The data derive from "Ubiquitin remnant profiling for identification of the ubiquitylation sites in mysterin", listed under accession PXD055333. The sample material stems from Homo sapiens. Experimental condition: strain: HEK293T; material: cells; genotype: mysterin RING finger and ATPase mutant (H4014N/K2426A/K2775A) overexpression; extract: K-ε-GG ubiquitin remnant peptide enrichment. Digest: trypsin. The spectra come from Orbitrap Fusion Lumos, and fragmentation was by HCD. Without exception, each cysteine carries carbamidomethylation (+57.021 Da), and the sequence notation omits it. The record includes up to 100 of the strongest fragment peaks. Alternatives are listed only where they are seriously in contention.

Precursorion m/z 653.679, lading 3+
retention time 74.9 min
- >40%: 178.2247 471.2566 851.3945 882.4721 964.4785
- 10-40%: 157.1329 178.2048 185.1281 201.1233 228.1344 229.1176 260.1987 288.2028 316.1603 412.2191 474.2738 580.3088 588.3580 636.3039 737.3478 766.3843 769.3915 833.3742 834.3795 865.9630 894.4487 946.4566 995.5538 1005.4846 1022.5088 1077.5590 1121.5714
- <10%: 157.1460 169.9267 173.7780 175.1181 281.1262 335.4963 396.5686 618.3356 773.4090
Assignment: DLK[GG]PSNLLLNTTCDLK (confidence 50%); alternatively DLK[GG]PSNLLINTTCDLK (confidence 50%)
The sequence fits with Ile and with Leu.
Observed mass: 1958.015 Da
Interpreted peaks for the first candidate:
260.1987,y2
636.3039,y5
737.3478,y6
851.3945,y7
964.4785,y8
1077.5590,y9
865.9630,y14 2+
229.1176,b2
471.2566,b3
769.3915,b6
882.4721,b7
995.5538,b8
833.3742,y7-H2O
834.3795,y7-NH3
946.4566,y8-H2O
201.1233,a2
228.1344,internal NL
412.2191,internal PSNL